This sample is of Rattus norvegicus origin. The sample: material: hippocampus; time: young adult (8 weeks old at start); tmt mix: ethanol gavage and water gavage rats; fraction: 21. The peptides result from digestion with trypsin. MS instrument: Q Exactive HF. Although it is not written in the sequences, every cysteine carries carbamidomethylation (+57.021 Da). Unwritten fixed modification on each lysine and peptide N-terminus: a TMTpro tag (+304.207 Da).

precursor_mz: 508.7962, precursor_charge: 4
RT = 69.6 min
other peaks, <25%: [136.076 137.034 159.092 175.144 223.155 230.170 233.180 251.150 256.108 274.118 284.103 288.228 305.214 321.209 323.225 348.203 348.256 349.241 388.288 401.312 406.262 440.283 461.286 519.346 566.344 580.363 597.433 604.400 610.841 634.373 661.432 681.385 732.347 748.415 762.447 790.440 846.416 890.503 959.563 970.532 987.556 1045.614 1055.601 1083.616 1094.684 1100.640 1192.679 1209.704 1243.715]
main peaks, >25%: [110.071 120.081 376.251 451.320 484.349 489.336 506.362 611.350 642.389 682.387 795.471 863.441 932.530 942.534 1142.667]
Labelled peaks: none
Peptide call: no peptide assigned
Measured neutral mass: 2031.156 Da